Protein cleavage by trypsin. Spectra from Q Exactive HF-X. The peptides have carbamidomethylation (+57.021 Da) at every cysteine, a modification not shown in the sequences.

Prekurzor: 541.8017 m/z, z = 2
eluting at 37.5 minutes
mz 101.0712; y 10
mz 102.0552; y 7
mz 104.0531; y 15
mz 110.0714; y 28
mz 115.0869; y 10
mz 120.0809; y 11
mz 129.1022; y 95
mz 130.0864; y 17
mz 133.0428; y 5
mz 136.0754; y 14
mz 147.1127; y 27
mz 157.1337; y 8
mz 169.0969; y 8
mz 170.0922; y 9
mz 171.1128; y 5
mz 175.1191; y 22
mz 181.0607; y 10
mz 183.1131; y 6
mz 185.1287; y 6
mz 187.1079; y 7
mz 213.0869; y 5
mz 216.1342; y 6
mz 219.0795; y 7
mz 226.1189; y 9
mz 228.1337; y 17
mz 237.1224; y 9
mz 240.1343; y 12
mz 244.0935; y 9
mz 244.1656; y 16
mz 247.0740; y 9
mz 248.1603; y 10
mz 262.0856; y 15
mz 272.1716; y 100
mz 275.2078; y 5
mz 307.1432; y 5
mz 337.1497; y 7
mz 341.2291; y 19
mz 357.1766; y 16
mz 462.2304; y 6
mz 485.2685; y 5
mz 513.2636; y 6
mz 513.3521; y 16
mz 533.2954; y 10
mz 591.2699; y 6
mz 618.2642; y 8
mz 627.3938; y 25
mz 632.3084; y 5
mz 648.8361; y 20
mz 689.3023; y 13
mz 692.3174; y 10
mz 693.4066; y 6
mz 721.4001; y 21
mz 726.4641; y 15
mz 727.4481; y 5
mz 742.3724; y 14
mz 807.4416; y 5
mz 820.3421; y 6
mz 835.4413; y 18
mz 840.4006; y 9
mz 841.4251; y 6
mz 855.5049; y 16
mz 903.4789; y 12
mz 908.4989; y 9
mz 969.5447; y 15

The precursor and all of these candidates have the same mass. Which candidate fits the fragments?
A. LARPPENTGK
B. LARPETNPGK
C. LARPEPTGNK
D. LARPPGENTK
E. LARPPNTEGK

LARPPGENTK, listed as D.

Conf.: secure, 99%
Identified fragments:
imm. E 102.06
y1-18 129.10
y1-17 130.09
y1 147.11
a2 157.13
b2 185.13
y2 248.16
b3 341.23
a7 693.41
b7 721.40
y7 742.37
a8 807.44
b8 835.44